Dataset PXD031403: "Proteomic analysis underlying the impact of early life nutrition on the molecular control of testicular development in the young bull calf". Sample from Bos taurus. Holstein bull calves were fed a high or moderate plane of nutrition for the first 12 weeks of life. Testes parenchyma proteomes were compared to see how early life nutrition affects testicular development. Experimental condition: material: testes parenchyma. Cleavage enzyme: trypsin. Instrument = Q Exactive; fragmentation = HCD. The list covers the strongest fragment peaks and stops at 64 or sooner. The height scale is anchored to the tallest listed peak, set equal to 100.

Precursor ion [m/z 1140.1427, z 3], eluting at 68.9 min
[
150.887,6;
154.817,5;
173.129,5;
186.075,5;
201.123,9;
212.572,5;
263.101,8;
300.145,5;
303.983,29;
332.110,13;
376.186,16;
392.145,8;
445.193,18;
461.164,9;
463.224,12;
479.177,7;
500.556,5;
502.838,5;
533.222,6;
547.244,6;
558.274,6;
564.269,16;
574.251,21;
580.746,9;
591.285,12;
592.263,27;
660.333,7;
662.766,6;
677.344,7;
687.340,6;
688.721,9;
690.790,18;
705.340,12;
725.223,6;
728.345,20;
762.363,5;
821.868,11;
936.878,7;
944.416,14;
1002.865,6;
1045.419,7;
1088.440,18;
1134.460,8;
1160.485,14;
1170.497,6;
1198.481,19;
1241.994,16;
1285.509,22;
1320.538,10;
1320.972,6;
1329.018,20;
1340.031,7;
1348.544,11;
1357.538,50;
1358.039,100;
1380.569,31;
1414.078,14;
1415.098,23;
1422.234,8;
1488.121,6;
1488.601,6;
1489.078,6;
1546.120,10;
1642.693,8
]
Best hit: LSEDFLGSSSGYSSEDDYVGYSETDHQGSGSR, firm
Modified residues: none
Calculated mass: 3417.4029 Da
Matched intensity: 72%
Protein: Sad1 and UNC84 domain containing 2 (SUN2, F6PTU3)
Position in protein: 230-261
Species: Bos taurus
Neutral mass: 3417.406 Da
Residues the ladder does not order: L1-S2, E3-D4, G11-Y12, S13-E15, Y18-V19, G20-Y21, S22-E23, T24-D25, G28-R32
Fragment annotation:
[
150.887,6 <?>;
154.817,5 <?>;
173.129,5 <a2>;
186.075,5 <?>;
201.123,9 <b2>;
212.572,5 <?>;
263.101,8 <internal-DF>;
300.145,5 <?>;
303.983,29 <?>;
332.110,13 <internal-SED>;
376.186,16 <internal-DFL>;
392.145,8 <internal-EDF>;
445.193,18 <b4>;
461.164,9 <?>;
463.224,12 <y5>;
479.177,7 <internal-SEDF>;
500.556,5 <?>;
502.838,5 <?>;
533.222,6 <?>;
547.244,6 <?>;
558.274,6 <?>;
564.269,16 <?>;
574.251,21 <b5-H2O>;
580.746,9 <y11²⁺>;
591.285,12 <y6>;
592.263,27 <b5>;
660.333,7 <?>;
662.766,6 <?>;
677.344,7 <?>;
687.340,6 <b6-H2O>;
688.721,9 <?>;
690.790,18 <y13²⁺>;
705.340,12 <b6>;
725.223,6 <?>;
728.345,20 <y7>;
762.363,5 <b7>;
821.868,11 <y15²⁺>;
936.878,7 <y17²⁺>;
944.416,14 <y9>;
1002.865,6 <?>;
1045.419,7 <?>;
1088.440,18 <y20²⁺>;
1134.460,8 <precursor-NH3³⁺>;
1160.485,14 <y11>;
1170.497,6 <?>;
1198.481,19 <y22²⁺>;
1241.994,16 <y23²⁺>;
1285.509,22 <y24²⁺>;
1320.538,10 <y25-NH3²⁺>;
1320.972,6 <?>;
1329.018,20 <y25²⁺>;
1340.031,7 <?>;
1348.544,11 <y26-H2O²⁺>;
1357.538,50 <y26²⁺>;
1358.039,100 <y26²⁺+i>;
1380.569,31 <y13>;
1414.078,14 <y27²⁺>;
1415.098,23 <?>;
1422.234,8 <?>;
1488.121,6 <?>;
1488.601,6 <?>;
1489.078,6 <?>;
1546.120,10 <?>;
1642.693,8 <y15>
]